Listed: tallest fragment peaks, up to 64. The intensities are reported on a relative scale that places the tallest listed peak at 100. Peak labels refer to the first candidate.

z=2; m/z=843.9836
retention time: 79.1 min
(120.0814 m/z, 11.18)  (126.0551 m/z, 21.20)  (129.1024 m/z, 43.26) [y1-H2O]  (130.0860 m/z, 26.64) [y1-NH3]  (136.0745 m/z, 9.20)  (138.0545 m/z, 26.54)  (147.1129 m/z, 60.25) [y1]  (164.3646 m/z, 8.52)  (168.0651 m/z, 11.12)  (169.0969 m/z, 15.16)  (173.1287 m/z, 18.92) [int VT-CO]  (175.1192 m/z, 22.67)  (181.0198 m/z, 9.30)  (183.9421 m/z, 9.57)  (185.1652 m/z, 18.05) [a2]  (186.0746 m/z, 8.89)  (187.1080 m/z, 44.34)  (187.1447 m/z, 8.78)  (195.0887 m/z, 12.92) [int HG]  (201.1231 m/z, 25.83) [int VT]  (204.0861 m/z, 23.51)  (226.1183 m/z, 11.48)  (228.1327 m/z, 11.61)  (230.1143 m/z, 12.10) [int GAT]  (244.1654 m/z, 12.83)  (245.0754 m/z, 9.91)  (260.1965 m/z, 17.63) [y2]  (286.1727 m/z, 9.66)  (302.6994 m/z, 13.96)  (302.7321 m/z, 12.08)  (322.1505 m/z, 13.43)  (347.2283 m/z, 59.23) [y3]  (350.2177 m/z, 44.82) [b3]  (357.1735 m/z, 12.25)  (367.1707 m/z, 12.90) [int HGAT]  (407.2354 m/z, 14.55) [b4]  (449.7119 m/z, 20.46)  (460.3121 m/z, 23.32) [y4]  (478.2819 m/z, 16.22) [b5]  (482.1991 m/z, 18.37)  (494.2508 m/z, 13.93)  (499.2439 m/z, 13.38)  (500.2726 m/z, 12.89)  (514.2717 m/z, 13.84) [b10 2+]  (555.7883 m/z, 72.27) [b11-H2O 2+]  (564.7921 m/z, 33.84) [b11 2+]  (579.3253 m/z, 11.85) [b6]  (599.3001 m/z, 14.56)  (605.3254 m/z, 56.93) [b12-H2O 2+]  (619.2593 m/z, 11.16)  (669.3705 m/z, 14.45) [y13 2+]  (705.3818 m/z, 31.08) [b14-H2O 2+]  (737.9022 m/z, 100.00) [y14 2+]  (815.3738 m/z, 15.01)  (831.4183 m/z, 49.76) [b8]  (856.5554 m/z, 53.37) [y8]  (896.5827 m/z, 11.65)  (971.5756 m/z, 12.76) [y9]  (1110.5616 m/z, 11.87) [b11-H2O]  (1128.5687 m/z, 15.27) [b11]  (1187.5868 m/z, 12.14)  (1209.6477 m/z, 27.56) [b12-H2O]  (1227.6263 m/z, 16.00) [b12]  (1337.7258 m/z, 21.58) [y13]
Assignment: LVHGATHDPVTVISIK - 99%
Calculated monoisotopic mass: 1685.9465 Da
Error: +3.7 ppm
Matched intensity: 66%
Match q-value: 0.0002
Order taken from the database: L1-V2, P9-V10

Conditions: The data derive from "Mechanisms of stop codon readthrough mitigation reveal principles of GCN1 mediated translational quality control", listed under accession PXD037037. The study's record names Caenorhabditis elegans and Homo sapiens. Enzymatic digestion was performed using trypsin. Mass spectrometer: Q Exactive HF. Fragmentation method: HCD.